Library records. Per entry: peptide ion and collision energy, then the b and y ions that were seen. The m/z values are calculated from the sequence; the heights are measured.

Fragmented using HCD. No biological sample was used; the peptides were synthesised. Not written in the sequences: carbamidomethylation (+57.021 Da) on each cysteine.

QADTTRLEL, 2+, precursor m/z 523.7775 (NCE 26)
132.102/0.500 "y(1)"
200.103/0.204 "b(2)"
261.145/0.082 "y(2)"
315.130/0.051 "b(3)"
366.716/0.041 "y(6)++"
374.229/0.051 "y(3)"
424.230/0.041 "y(7)++"
458.230/0.235 "b(8)++"
530.330/0.214 "y(4)"
631.377/0.490 "y(5)"
673.326/0.031 "b(6)"
732.425/0.449 "y(6)"
786.410/0.041 "b(7)"
847.452/1.000 "y(7)"
915.453/0.082 "b(8)"
918.489/0.275 "y(8)"

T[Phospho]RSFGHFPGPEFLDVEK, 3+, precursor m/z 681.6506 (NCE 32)
147.113/0.200 "y(1)"
276.155/0.090 "y(2)"
375.224/0.140 "y(3)"
383.655/0.090 "b(6)++"
488.753/0.230 "y(8)++"
490.251/0.070 "y(4)"
517.264/0.050 "y(9)++"
565.790/1.000 "y(10)++"
603.335/0.090 "y(5)"
629.244/0.030 "b(5)"
639.324/0.120 "y(11)++"
750.403/0.140 "y(6)"
766.303/0.040 "b(6)"
879.446/0.050 "y(7)"
913.372/0.020 "b(7)"
976.499/0.250 "y(8)"
1033.520/0.360 "y(9)"
1130.573/0.780 "y(10)"
1277.641/0.020 "y(11)"

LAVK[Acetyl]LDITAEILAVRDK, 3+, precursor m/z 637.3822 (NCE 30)
147.113/0.210 "y(1)"
185.128/0.780 "b(2)"
284.197/0.230 "b(3)"
351.219/0.090 "y(6)++"
418.241/0.080 "y(3)"
454.302/0.240 "b(4)"
517.309/0.210 "y(4)"
558.325/0.100 "y(10)++"
588.346/0.560 "y(5)"
614.867/0.090 "y(11)++"
672.380/0.390 "y(12)++"
682.413/0.090 "b(6)"
701.430/0.580 "y(6)"
728.922/0.980 "y(13)++"
813.975/1.000 "y(14)++"
863.509/0.720 "y(15)++"
899.028/0.230 "y(16)++"
943.557/0.250 "y(8)"
1014.594/0.120 "y(9)"
1115.642/0.220 "y(10)"
1343.753/0.080 "y(12)"
1456.837/0.080 "y(13)"

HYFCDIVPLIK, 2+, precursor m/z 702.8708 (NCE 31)
147.113/0.190 "y(1)"
260.197/0.270 "y(2)"
301.130/0.730 "b(2)"
373.281/0.040 "y(3)"
418.673/0.040 "b(6)++"
448.198/0.080 "b(3)"
468.208/0.090 "b(7)++"
470.334/1.000 "y(4)"
516.734/0.040 "b(8)++"
569.402/0.100 "y(5)"
608.229/0.030 "b(4)"
682.486/0.060 "y(6)"
723.255/0.210 "b(5)"
797.513/0.060 "y(7)"
836.340/0.390 "b(6)"
935.408/0.720 "b(7)"
957.544/0.150 "y(8)"
1032.461/0.020 "b(8)"
1104.612/0.370 "y(9)"
1145.545/0.210 "b(9)"
1258.629/0.040 "b(10)"
1267.676/0.160 "y(10)"

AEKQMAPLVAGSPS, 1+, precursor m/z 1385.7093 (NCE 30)
203.103/0.140 "y(2)"
329.182/0.070 "b(3)"
418.193/0.100 "y(5)"
457.241/0.200 "b(4)"
517.262/0.070 "y(6)"
588.281/0.200 "b(5)"
659.318/0.600 "b(6)"
727.398/1.000 "y(8)"
756.371/0.110 "b(7)"
798.436/0.180 "y(9)"
869.455/0.250 "b(8)"
968.523/0.580 "b(9)"
1039.560/0.390 "b(10)"
1096.582/0.150 "b(11)"
1183.614/0.460 "b(12)"
1185.630/0.070 "y(12)"

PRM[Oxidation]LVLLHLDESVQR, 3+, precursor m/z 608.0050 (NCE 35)
175.119/0.260 "y(1)"
254.161/0.080 "b(2)"
257.644/0.030 "b(4)++"
303.178/0.050 "y(2)"
307.178/0.080 "b(5)++"
363.720/0.060 "b(6)++"
401.197/0.020 "b(3)"
402.246/0.040 "y(3)"
420.262/0.020 "b(7)++"
488.792/0.200 "b(8)++"
489.278/0.300 "y(4)"
492.249/0.540 "y(8)++"
514.281/0.060 "b(4)"
545.334/0.040 "b(9)++"
548.791/0.050 "y(9)++"
602.847/0.080 "b(10)++"
605.333/0.020 "y(10)++"
613.349/0.190 "b(5)"
618.321/0.510 "y(5)"
654.867/0.020 "y(11)++"
667.368/0.030 "b(11)++"
710.884/0.030 "b(12)++"
726.433/0.340 "b(6)"
733.348/1.000 "y(6)"
839.517/0.560 "b(7)"
846.432/0.970 "y(7)"
976.576/0.020 "b(8)"
983.490/0.280 "y(8)"
1096.575/0.050 "y(9)"
1209.659/0.020 "y(10)"

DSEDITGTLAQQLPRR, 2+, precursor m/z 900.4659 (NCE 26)
175.119/0.090 "y(1)"
203.066/0.010 "b(2)"
428.273/0.020 "y(3)"
447.136/0.070 "b(4)"
491.301/0.010 "y(8)++"
541.825/0.010 "y(9)++"
570.336/0.030 "y(10)++"
620.860/0.050 "y(11)++"
661.268/0.020 "b(6)"
677.402/0.680 "y(12)++"
734.915/0.130 "y(13)++"
797.474/0.010 "y(6)"
799.436/0.010 "y(14)++"
819.337/0.010 "b(8)"
842.952/1.000 "y(15)++"
1625.813/0.010 "b(15)"

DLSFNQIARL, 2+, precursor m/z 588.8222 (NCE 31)
229.118/0.478 "b(2)"
288.203/0.174 "y(2)"
316.150/0.174 "b(3)"
357.716/0.029 "y(6)++"
359.240/0.391 "y(3)"
431.251/0.029 "y(7)++"
472.324/0.304 "y(4)"
600.383/0.304 "y(5)"
714.426/0.753 "y(6)"
861.494/0.493 "y(7)"
948.526/1.000 "y(8)"

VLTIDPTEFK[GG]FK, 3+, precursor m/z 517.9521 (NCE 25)
147.113/0.060 "y(1)"
213.160/0.820 "b(2)"
294.181/0.240 "y(2)"
314.207/0.130 "b(3)"
342.197/0.160 "y(4)++"
406.719/0.030 "y(5)++"
427.292/0.020 "b(4)"
457.243/0.020 "y(6)++"
505.769/1.000 "y(7)++"
536.319/0.290 "y(3)"
542.318/0.200 "b(5)"
563.282/0.620 "y(8)++"
619.824/0.100 "y(9)++"
639.371/0.020 "b(6)"
670.348/0.760 "y(10)++"
683.388/0.550 "y(4)"
726.890/0.220 "y(11)++"
740.419/0.040 "b(7)"
812.430/0.350 "y(5)"
869.461/0.040 "b(8)"
913.478/0.070 "y(6)"
1010.531/0.340 "y(7)"
1125.557/0.360 "y(8)"
1238.642/0.010 "y(9)"